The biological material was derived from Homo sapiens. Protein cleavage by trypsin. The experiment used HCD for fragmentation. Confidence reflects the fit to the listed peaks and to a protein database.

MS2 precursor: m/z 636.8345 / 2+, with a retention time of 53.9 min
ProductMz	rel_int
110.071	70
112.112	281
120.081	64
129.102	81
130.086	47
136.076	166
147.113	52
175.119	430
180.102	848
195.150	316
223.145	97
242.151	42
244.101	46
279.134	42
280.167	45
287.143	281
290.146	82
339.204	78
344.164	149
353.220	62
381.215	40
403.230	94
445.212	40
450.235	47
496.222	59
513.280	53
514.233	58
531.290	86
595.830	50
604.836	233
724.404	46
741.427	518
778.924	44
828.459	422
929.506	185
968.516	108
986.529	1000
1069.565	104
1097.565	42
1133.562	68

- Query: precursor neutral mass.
  By the relation M = (m/z − 1.00728) × 2, M is 1271.654 Da.

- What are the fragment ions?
  175.119 y1 +R; 290.146 y2 +D; 403.230 y3 +I; 531.290 y4 +Q; 741.427 y6 +PL; 828.459 y7 +S; 929.506 y8 +T; 986.529 y9 +G; 287.143 b2 +[+42.0106]-IM; 344.164 b3 +G; 445.212 b4 +T; 513.280 y4-H2O; 724.404 y6-NH3; 968.516 y9-H2O; 514.233 b5-H2O; 242.151 internal LQ; 339.204 internal PLQ

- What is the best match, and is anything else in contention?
  - [+42.0106]-IMGTSPLQIDR (very high, 99%)

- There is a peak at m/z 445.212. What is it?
  m/z 445.212 represents b4, namely the first 4 residues (IMGT), charge 1+.